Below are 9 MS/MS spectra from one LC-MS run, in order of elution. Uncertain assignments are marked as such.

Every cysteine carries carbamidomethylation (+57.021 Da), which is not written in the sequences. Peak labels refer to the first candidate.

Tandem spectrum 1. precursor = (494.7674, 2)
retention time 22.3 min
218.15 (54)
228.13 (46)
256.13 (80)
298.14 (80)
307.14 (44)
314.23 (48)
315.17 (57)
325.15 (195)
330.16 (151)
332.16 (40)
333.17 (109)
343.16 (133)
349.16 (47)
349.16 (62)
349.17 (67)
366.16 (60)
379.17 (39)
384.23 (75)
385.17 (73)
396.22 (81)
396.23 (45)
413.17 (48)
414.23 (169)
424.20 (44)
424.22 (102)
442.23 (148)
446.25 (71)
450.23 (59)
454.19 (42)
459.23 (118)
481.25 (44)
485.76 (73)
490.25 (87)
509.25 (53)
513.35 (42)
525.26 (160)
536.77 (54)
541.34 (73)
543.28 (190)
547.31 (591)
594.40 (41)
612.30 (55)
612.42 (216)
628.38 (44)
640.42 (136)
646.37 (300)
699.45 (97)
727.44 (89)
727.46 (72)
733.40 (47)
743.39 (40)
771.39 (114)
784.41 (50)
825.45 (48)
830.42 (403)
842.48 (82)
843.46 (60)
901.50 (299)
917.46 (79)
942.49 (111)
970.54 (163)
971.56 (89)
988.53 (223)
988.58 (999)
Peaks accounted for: 218.15 y2+, 228.13 a3+, 256.13 b3+, 315.17 y3-H2O+, 325.15 b4-H2O+, 333.17 y3+, 343.16 b4+, 424.22 b5-H2O+, 442.23 b5+, 485.76 precursor-H2O++, 525.26 b6-H2O+, 543.28 b6+, 547.31 y5+, 646.37 y6+, 733.40 y7+, 743.39 a8+, 771.39 b8+, 784.41 y8-H2O+, 901.50 y9+, 988.53 precursor+
Best candidate: SVS(-18.01)SVTIDAK
Confidence: 0.80
Next best: SVSS(-18.01)VTIDAK (0.05)
Same sequence; the site is what is uncertain.

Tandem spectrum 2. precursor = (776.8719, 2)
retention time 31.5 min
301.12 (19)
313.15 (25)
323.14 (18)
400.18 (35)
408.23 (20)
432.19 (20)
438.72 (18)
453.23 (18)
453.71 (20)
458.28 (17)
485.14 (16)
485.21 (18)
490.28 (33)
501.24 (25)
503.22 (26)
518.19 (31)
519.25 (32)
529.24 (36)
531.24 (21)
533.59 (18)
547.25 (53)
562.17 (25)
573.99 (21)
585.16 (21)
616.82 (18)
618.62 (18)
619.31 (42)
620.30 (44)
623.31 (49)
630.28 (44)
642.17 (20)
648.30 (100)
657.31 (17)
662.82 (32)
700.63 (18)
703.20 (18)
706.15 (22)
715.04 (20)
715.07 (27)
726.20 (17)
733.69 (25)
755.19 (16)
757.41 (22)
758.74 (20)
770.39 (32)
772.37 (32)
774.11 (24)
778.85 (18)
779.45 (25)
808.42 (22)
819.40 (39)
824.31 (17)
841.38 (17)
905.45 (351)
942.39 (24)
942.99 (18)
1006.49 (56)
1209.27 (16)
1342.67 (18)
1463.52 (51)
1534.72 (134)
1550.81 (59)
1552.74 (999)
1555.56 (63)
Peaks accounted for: 313.15 b3+, 400.18 b4+, 453.23 y8++, 519.25 a5+, 529.24 b5-H2O+, 547.25 b5+, 620.30 a6+, 623.31 y5+, 630.28 b6-H2O+, 648.30 b6+, 662.82 y12-NH3++, 905.45 y8+, 1006.49 y9+, 1552.74 precursor+
Best candidate: PNTSFTPGQGLYDR
Confidence: 0.80

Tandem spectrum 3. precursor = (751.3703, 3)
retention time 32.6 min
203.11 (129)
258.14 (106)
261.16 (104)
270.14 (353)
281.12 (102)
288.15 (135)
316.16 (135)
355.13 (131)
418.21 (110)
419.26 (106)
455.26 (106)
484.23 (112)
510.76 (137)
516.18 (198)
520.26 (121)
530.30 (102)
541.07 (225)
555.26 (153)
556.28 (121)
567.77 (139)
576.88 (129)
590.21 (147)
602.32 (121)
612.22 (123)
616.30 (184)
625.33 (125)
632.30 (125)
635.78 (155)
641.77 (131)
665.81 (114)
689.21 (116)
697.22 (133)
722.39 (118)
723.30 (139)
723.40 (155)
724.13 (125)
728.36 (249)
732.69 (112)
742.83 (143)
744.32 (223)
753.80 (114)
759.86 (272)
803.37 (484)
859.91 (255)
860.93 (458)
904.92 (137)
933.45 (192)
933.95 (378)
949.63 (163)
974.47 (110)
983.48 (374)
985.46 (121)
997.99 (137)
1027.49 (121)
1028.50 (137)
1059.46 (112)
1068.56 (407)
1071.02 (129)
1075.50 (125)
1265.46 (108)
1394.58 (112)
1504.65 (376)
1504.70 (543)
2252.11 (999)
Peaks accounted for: 270.14 b3-H2O+, 288.15 b3+, 722.39 y6+, 759.86 y13++, 803.37 y14++, 859.91 y15++, 933.45 y16++, 933.95 y16++ M+1, 974.47 y17-NH3++
Best candidate: LSSVFLSATNHEEDQ(+0.98)PAHLR
Confidence: 0.40
Next best: LSSVFLSATN(+0.98)HEEDQPAHLR (0.35)
Same sequence; the site is what is uncertain.

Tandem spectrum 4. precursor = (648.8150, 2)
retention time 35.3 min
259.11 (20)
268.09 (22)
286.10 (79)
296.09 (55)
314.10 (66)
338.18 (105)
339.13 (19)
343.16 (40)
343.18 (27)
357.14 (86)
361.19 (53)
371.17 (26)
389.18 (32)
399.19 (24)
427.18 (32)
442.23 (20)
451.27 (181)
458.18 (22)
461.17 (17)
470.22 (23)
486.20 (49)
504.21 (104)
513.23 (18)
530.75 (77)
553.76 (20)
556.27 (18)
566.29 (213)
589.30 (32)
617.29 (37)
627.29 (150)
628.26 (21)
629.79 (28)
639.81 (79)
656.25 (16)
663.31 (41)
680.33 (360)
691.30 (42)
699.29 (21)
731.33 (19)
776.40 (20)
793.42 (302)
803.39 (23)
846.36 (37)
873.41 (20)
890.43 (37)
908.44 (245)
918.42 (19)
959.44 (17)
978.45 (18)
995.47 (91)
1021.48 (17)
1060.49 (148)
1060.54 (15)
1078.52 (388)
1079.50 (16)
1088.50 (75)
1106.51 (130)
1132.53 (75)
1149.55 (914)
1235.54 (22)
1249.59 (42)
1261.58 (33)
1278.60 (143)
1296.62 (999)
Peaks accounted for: 268.09 int(T(-18.01)SD-H2O), 286.10 int(T(-18.01)SD), 338.18 y2+, 357.14 int(AT(-18.01)SD), 361.19 a4+, 371.17 b4-H2O+, 389.18 b4+, 399.19 int(T(-18.01)SDL), 451.27 y3+, 458.18 int(DLND), 486.20 b5-H2O+, 504.21 b5+, 566.29 y4+, 589.30 a6+, 617.29 b6+, 639.81 precursor-H2O++, 663.31 y5-NH3+, 680.33 y5+, 731.33 b7+, 776.40 y6-NH3+, 793.42 y6+, 846.36 b8+, 890.43 y7-H2O+, 908.44 y7+, 959.44 b9+, 978.45 y8-NH3+, 995.47 y8+, 1060.49 y9-H2O+, 1078.52 y9+, 1132.53 y10-NH3+, 1149.55 y10+, 1296.62 precursor+
Best candidate: FAT(-18.01)SDLNDLYR
Confidence: 0.90

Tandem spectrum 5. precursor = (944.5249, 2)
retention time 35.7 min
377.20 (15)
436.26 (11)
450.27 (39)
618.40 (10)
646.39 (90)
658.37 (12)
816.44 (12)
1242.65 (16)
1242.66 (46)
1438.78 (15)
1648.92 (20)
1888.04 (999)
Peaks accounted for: 377.20 y3+, 450.27 b4+, 618.40 a6+, 646.39 b6+, 658.37 y6+, 816.44 y8+, 1242.66 y12+, 1438.78 y14+, 1648.92 y16+, 1888.04 precursor+
Best candidate: (-18.01)-EKPLPVPESIASPALTEK
Confidence: 0.40

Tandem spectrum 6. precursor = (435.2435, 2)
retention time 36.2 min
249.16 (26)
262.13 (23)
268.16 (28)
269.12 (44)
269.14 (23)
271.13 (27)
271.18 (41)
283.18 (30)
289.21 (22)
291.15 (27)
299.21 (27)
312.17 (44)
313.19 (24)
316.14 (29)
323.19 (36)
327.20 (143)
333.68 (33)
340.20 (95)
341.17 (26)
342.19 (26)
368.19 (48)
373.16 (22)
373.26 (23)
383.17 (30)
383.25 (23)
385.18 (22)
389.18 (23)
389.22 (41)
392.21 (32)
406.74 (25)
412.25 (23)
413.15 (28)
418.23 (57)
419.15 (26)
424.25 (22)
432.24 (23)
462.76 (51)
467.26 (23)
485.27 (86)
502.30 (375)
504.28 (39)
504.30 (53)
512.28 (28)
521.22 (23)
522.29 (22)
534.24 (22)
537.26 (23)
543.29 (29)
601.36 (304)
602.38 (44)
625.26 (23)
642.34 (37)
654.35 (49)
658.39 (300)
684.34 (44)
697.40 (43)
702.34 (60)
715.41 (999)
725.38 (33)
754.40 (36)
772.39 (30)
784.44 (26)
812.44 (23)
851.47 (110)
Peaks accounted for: 269.12 b4+, 327.20 int(GGVL), 340.20 a5+, 368.19 b5+, 389.22 y3+, 406.74 y8++, 424.25 int(PGGVL), 485.27 y4-NH3+, 502.30 y4+, 601.36 y5+, 658.39 y6+, 697.40 y7-H2O+, 715.41 y7+
Best candidate: GPGGVLVDR
Confidence: 0.99

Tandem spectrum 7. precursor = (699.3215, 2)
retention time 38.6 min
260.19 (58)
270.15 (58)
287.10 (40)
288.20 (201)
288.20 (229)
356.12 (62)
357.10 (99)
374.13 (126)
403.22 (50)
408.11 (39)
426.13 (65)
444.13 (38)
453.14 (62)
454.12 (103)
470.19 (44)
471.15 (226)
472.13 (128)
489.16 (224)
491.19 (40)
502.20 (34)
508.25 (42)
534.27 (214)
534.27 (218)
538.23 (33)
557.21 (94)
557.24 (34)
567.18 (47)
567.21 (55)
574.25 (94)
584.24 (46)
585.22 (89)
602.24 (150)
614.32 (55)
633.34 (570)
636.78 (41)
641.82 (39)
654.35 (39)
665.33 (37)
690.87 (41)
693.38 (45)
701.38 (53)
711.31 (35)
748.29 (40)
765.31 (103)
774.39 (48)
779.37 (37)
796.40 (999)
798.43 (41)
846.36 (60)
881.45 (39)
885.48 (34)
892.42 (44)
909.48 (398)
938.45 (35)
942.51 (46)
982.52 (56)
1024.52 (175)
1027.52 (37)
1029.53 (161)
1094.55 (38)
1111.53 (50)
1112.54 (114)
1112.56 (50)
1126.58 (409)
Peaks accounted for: 287.10 b3+, 288.20 y2+, 356.12 b4-H2O+, 357.10 b4-NH3+, 374.13 b4+, 403.22 y3+, 471.15 b5-H2O+, 472.13 b5-NH3+, 489.16 b5+, 534.27 y4+, 574.25 a6+, 584.24 b6-H2O+, 585.22 b6-NH3+, 602.24 b6+, 633.34 y5+, 765.31 b7+, 779.37 y6-NH3+, 796.40 y6+, 846.36 b8-H2O+, 909.48 y7+, 1024.52 y8+, 1111.53 y9+
Best candidate: N(+0.98)GNSDIYVMDLR
Confidence: 0.95

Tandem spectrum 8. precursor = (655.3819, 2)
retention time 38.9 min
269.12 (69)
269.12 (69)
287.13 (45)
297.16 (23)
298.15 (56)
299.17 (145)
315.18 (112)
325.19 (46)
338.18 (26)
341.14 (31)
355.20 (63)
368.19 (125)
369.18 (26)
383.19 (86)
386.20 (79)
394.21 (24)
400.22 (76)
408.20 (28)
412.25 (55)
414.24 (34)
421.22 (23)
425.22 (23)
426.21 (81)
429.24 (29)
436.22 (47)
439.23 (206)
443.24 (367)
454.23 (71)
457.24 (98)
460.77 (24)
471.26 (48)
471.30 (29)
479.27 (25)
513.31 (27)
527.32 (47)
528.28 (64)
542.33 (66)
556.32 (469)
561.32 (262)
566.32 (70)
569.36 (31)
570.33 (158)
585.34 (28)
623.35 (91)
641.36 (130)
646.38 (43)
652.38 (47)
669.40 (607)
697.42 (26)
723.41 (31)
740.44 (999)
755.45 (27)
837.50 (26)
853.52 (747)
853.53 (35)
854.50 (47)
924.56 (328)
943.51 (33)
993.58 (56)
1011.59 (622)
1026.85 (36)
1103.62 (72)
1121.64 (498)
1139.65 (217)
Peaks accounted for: 269.12 int(QGT(-18.01)), 287.13 int(QSA), 298.15 y3-NH3+, 299.17 b3+, 315.18 y3+, 368.19 b4-H2O+, 386.20 b4+, 400.22 int(QSAL), 412.25 int(LLQG), 425.22 y4-H2O+, 426.21 y4-NH3+, 439.23 b5-H2O+, 443.24 y4+, 457.24 b5+, 542.33 a6+, 556.32 y5+, 561.32 y11-H2O++, 570.33 b6+, 623.35 b7-H2O+, 641.36 b7+, 646.38 precursor-H2O++, 652.38 y6-NH3+, 669.40 y6+, 723.41 y7-NH3+, 740.44 y7+, 853.52 y8+, 924.56 y9+, 993.58 y10-H2O+, 1011.59 y10+, 1121.64 y11-H2O+, 1139.65 y11+
Best candidate: AVQSALALLQGT(-18.01)R
Confidence: 0.85

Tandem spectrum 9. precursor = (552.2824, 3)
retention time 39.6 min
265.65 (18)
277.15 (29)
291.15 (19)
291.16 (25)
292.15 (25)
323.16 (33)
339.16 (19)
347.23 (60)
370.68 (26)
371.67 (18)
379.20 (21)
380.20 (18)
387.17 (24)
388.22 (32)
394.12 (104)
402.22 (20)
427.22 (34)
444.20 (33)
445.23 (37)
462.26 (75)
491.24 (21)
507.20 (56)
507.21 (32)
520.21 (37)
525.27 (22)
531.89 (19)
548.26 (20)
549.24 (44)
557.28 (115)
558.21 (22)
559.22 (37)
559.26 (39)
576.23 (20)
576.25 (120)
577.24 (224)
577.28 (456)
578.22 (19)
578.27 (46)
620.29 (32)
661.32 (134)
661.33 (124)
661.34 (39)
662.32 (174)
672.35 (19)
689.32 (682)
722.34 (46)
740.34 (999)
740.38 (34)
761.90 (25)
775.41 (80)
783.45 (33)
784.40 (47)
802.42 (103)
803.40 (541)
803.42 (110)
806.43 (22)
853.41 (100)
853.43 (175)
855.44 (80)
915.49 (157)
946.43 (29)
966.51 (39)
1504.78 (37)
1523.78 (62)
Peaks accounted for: 277.15 int(IY), 347.23 y3+, 370.68 y6++, 394.12 int(YDD), 427.22 y7++, 445.23 y4-NH3+, 462.26 y4+, 559.22 b6-NH3+, 559.26 y5-H2O+, 576.25 b6+, 577.28 y5+, 661.34 a7+, 689.32 b7+, 722.34 y6-H2O+, 740.34 y6+, 784.40 b8-H2O+, 802.42 b8+, 853.43 y7+, 915.49 b9+, 966.51 y8+
Best candidate: D(-18.01)NGLHGLIIYDDLSK
Confidence: 0.80

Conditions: The sample was sourced from Caulobacter vibrioides NA1000. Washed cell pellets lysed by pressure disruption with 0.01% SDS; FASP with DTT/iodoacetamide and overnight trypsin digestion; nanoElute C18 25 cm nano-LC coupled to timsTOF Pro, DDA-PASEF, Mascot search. Conditions of this sample: strain: NA1000; material: whole cells. For digestion, trypsin was used. The measurements were made on timsTOF Pro.